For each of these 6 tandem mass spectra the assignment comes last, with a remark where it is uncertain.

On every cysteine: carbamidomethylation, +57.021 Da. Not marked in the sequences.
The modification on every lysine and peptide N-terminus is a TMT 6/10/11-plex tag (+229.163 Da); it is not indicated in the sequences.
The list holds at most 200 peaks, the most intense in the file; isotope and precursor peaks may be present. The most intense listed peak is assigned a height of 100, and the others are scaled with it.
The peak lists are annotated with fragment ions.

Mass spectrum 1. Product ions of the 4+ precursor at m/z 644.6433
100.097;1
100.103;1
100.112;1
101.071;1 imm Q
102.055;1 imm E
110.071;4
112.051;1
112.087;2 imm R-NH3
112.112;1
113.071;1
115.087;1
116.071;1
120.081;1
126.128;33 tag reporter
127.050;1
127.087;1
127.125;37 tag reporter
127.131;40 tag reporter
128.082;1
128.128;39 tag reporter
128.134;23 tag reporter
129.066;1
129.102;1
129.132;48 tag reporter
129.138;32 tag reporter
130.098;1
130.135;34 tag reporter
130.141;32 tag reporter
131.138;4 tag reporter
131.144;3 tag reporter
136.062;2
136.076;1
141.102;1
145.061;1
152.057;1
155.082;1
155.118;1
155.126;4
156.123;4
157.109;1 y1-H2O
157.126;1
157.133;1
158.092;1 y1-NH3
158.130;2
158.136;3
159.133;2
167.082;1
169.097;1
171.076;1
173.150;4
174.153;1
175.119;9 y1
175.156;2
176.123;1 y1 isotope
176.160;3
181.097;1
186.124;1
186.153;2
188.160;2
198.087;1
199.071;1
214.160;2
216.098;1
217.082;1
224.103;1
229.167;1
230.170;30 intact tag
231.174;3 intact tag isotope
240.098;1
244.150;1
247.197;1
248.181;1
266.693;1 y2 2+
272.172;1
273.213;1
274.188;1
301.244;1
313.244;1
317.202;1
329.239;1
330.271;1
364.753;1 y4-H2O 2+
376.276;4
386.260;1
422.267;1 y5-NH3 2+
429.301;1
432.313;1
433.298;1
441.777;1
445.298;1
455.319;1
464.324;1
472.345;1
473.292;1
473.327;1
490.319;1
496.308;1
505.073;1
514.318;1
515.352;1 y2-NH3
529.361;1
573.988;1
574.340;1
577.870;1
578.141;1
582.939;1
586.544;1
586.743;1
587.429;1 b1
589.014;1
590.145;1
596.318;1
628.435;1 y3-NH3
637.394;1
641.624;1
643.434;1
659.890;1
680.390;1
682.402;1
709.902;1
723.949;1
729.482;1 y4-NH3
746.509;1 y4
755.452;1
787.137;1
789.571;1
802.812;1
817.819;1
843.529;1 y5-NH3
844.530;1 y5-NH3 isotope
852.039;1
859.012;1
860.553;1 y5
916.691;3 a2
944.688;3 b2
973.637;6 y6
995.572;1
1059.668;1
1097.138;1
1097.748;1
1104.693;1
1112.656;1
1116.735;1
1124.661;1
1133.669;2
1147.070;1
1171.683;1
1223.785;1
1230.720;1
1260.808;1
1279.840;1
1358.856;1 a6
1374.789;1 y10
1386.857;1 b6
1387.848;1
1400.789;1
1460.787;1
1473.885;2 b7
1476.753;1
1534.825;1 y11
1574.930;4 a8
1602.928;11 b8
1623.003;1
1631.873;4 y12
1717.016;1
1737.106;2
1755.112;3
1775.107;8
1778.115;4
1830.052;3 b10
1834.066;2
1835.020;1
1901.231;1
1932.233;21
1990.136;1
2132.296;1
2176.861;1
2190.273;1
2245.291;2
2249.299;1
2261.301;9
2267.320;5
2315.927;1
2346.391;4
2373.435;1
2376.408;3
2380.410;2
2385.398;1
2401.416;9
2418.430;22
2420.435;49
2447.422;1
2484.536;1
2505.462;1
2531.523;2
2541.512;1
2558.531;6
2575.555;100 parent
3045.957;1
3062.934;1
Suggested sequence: KKPCGQSEINTLKR [0.90]
Modifications: only the fixed ones
Bonds covered: 11 of 13
Residues whose order the peaks leave open: G5-Q6, T11-L12

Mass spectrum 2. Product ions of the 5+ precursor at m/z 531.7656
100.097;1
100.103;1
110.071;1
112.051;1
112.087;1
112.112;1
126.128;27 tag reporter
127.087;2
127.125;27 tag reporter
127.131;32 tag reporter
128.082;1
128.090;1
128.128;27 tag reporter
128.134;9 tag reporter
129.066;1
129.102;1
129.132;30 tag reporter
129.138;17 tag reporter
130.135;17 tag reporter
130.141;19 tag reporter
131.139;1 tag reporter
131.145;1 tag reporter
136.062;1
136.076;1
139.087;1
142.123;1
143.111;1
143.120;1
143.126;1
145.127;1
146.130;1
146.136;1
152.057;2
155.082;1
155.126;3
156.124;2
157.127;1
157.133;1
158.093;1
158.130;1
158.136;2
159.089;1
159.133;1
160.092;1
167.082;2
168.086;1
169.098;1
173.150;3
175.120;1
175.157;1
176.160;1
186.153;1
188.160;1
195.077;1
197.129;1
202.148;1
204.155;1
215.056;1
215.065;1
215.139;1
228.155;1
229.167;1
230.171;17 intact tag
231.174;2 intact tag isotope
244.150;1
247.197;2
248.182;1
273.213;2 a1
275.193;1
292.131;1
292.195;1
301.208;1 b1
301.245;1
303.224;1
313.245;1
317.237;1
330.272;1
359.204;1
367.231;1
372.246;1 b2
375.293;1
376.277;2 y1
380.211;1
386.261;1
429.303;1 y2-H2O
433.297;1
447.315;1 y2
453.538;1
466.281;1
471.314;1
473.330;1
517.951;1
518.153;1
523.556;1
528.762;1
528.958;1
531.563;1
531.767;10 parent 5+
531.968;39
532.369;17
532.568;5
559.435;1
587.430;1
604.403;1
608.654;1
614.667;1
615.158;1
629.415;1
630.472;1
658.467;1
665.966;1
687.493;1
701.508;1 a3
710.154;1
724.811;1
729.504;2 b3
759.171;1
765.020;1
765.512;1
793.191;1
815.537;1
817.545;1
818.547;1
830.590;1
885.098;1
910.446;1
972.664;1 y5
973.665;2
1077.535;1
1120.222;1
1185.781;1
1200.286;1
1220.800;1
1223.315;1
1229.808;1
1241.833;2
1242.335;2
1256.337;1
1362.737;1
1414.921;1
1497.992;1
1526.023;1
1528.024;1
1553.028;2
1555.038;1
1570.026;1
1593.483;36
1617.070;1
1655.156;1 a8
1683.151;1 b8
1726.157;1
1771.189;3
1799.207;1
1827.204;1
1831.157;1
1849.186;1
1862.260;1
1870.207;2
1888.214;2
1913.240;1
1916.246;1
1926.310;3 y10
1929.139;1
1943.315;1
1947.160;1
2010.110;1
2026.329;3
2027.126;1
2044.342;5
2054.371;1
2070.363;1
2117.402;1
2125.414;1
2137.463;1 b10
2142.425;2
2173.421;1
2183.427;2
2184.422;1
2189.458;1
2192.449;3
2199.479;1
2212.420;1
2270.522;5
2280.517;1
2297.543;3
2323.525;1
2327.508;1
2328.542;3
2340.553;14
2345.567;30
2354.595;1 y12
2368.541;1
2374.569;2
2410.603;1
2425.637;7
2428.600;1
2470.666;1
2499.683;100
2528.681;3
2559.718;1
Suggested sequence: AAKPKAAKPKAAK [0.90]
Modifications: only the fixed ones
Bonds covered: 7 of 12
Residues whose order the peaks leave open: P4-K8, P9-K10

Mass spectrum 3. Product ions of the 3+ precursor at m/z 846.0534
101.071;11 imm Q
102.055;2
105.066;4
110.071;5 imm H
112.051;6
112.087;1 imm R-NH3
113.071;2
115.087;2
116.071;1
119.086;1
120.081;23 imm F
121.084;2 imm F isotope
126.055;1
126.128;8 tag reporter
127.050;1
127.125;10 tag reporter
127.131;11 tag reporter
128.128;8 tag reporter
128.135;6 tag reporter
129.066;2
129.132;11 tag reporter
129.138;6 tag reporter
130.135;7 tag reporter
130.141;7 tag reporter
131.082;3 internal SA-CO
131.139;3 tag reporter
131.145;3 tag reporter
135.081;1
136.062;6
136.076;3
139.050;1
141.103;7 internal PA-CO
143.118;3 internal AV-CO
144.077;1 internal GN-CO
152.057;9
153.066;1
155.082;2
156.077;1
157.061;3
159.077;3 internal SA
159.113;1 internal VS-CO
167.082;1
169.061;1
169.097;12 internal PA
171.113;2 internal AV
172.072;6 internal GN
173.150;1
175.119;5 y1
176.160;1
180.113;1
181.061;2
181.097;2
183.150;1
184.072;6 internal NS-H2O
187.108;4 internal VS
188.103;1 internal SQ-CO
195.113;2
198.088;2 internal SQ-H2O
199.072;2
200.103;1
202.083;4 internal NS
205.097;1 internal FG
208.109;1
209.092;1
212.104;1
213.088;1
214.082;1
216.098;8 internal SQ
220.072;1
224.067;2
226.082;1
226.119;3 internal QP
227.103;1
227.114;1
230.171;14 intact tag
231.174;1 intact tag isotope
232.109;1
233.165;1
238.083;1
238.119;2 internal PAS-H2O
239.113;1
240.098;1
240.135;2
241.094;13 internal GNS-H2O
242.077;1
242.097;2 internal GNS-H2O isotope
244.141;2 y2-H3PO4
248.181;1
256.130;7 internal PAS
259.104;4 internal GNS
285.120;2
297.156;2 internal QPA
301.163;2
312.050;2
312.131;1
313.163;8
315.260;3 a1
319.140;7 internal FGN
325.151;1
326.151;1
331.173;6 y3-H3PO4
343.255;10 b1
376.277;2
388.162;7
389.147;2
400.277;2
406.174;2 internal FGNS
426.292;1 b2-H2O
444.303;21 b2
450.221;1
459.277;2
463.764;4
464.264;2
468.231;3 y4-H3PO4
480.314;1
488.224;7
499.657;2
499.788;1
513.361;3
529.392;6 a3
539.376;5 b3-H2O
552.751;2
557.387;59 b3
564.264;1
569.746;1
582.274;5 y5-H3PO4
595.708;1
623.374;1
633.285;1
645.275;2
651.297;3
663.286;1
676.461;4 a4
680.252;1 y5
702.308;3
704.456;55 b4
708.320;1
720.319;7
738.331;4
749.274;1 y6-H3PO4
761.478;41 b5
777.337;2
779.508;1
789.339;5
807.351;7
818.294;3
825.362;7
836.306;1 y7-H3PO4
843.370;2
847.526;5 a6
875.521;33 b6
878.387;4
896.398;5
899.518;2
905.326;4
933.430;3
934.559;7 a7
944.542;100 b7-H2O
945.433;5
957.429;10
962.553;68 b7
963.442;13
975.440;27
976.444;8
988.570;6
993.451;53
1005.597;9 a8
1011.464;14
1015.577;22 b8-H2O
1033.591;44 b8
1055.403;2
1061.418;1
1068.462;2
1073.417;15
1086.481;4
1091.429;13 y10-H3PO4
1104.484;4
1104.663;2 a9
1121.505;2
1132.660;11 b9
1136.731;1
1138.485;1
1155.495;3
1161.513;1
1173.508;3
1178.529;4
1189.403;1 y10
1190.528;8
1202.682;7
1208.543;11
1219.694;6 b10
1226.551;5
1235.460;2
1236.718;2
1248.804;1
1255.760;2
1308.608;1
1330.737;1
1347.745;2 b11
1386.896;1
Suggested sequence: LTIFGNSAVSQPASSS(+79.97)NHSS(+79.97)R [0.25]; LTIFGNSAVS(+79.97)QPASSSNHSS(+79.97)R [0.20]; LTIFGNSAVSQPASS(+79.97)SNHSS(+79.97)R [0.15]; LTIFGNSAVSQPAS(+79.97)SSNHSS(+79.97)R [0.10]
These differ only in where the modification sits.

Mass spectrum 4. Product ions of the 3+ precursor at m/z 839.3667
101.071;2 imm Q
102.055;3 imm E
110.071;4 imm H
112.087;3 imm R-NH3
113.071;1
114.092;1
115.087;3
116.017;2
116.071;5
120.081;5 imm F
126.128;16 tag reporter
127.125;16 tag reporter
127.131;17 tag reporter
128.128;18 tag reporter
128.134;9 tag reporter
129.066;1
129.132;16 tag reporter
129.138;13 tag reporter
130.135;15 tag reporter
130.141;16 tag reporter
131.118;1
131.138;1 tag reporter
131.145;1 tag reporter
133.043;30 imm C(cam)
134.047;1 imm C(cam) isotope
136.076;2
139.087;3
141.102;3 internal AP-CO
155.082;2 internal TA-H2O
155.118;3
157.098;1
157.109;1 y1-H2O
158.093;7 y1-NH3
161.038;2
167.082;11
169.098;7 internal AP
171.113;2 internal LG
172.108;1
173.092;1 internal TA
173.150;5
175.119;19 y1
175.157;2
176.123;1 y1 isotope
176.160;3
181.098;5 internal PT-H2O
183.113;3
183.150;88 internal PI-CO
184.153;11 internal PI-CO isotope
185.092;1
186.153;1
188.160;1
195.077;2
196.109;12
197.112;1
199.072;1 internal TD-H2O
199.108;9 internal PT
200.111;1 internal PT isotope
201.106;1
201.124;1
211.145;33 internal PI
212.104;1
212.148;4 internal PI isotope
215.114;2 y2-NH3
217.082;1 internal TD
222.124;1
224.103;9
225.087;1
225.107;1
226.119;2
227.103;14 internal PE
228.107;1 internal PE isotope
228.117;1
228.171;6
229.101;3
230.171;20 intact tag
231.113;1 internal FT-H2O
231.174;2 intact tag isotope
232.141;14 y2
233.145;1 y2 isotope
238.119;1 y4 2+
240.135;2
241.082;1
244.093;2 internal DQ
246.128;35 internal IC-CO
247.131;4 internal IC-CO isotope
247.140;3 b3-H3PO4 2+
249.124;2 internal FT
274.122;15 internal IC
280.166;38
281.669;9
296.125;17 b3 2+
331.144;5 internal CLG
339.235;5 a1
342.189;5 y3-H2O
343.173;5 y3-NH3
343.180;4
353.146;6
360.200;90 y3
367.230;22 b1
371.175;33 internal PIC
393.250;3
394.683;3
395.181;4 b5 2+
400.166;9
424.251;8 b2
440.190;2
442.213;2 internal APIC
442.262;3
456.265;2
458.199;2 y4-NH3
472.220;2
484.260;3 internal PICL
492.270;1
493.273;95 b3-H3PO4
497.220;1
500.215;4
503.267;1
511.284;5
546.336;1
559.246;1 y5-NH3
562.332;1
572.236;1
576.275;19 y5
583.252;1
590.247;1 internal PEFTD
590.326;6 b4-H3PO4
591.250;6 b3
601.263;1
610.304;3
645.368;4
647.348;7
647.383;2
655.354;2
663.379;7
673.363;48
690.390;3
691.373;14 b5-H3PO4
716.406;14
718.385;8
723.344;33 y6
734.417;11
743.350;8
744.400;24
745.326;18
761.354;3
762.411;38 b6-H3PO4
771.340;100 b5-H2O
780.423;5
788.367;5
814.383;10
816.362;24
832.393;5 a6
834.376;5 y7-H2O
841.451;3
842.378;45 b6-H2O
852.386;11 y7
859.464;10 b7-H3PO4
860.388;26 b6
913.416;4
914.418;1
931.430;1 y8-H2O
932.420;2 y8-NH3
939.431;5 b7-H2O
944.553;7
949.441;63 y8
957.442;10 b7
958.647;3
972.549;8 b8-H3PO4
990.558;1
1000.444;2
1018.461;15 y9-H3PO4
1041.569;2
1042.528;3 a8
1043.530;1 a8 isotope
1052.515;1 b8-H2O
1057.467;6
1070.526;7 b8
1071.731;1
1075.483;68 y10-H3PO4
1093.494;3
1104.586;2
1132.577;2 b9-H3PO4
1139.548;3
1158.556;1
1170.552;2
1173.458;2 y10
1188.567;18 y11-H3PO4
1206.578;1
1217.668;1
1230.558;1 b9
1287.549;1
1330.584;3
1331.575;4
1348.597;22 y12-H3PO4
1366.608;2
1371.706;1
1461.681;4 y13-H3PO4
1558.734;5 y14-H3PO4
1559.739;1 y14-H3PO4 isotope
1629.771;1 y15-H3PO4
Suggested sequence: HGS(+79.97)PTAPICLGS(+79.97)PEFTDQGR [0.99]
Modifications: phosphorylation on S3 and phosphorylation on S12
Bonds covered: 17 of 19
Residues whose order the peaks leave open: P4-T5, G11-S12

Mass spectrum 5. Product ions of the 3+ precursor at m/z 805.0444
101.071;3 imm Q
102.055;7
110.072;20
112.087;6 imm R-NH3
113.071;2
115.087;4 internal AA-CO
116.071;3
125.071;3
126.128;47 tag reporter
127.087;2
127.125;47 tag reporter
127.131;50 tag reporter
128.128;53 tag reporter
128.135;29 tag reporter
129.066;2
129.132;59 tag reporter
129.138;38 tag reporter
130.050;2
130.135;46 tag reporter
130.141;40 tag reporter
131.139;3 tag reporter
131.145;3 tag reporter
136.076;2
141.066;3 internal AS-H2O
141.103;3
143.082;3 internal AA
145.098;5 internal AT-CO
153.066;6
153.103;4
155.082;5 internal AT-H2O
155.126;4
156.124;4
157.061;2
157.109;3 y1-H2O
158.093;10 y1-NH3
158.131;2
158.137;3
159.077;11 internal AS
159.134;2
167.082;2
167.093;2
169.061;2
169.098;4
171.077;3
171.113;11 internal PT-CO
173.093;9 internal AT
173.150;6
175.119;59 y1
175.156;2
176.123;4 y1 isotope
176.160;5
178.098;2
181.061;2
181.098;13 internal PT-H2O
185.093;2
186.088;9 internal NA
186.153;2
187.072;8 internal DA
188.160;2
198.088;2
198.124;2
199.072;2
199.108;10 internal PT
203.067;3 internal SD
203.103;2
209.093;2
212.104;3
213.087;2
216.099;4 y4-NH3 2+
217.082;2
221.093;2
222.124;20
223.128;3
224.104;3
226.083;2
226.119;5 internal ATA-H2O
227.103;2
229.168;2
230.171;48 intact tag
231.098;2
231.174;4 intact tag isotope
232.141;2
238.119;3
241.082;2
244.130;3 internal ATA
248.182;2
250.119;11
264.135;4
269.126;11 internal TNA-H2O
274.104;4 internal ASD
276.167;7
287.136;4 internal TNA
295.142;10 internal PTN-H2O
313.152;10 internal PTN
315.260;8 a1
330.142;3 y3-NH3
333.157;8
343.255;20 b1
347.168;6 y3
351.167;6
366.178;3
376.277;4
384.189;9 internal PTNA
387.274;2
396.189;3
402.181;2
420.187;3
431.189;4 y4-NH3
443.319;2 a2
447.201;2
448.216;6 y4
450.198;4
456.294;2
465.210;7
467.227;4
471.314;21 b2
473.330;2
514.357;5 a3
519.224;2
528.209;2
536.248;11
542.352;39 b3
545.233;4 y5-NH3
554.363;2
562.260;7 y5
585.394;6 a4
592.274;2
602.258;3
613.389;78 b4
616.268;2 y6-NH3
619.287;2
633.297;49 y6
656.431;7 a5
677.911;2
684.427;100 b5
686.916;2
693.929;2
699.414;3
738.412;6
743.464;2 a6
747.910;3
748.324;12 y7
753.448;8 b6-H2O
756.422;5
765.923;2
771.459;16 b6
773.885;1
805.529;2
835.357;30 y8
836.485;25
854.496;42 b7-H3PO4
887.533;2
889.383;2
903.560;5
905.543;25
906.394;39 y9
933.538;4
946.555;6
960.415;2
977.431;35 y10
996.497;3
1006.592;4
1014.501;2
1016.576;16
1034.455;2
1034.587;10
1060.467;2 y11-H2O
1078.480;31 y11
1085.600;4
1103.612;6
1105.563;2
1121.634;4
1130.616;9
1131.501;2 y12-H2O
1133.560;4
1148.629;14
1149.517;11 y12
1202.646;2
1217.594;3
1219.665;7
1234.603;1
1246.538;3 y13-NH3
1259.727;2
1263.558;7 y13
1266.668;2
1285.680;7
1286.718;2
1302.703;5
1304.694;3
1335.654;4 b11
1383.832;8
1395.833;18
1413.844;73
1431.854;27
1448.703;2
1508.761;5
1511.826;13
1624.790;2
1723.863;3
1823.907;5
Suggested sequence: IQAAAST(+79.97)PTNATAASDANTGDR [0.95]; IQAAASTPT(+79.97)NATAASDANTGDR [0.05]
These differ only in where the modification sits.
Modifications: phosphorylation on T7
Bonds covered: 18 of 21
Residues whose order the peaks leave open: T7-T9, G20-D21

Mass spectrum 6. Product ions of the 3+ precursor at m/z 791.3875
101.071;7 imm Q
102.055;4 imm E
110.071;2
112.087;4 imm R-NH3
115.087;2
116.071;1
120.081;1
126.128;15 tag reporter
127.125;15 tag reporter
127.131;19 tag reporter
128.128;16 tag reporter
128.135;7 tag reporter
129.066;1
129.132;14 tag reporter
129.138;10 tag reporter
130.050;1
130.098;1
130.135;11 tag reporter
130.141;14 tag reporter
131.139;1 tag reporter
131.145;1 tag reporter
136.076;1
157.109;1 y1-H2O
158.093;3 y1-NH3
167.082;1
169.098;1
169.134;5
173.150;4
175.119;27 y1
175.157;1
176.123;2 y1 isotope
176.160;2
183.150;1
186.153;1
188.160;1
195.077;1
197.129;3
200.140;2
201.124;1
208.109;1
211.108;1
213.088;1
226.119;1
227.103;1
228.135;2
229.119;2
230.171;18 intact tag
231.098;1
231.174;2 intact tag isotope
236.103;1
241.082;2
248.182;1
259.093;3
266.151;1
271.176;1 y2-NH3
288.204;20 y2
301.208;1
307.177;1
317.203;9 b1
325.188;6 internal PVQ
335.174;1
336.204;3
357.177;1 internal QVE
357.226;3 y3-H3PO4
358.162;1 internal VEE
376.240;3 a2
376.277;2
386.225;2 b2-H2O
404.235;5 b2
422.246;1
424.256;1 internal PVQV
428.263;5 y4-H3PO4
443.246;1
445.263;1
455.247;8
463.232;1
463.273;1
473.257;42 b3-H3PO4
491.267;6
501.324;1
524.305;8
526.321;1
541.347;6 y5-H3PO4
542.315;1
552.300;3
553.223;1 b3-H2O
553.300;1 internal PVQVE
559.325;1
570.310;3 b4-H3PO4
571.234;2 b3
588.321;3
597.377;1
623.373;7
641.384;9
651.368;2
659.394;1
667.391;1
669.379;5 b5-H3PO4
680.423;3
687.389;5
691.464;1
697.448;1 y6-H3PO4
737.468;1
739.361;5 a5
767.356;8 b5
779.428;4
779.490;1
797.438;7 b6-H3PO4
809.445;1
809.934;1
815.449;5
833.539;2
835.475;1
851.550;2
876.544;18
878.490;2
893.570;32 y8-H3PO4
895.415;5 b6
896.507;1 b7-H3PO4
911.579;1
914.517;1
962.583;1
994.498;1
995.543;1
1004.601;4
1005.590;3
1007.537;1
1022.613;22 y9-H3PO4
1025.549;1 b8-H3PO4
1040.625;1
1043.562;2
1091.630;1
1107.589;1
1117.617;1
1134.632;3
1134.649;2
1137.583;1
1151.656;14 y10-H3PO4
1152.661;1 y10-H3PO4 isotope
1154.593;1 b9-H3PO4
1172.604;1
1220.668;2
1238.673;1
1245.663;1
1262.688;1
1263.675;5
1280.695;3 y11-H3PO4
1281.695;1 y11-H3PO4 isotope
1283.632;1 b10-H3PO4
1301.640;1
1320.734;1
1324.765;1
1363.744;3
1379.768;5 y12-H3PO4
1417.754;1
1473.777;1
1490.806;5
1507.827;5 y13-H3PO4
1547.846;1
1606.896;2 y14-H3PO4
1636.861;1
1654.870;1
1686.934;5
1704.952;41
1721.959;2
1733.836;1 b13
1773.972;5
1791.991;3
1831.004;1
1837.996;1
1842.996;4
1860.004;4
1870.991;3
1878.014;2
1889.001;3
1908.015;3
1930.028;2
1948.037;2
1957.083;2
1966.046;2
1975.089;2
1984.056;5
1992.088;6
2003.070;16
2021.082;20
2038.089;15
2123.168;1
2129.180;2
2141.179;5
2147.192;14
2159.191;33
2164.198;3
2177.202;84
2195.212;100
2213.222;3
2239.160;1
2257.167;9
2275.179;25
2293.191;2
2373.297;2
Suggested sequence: SSS(+79.97)PVQVEEEPVRLAS(+79.97)LR [0.98]
Modifications: phosphorylation on S3 and phosphorylation on S16
Bonds covered: 8 of 17
Residues whose order the peaks leave open: P4-V5, V7-R13, L14-S16

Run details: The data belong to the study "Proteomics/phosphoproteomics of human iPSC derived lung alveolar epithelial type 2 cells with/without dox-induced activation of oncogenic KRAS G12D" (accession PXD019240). Organism(s): Homo sapiens. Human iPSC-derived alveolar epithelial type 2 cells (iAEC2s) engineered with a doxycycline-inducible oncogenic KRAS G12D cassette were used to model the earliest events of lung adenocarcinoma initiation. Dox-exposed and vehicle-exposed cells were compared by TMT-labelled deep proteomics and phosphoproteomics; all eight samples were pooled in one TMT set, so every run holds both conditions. The digesting enzyme was trypsin. The data come from Q Exactive HF-X. Note that fragments of known charge are reported as if singly charged.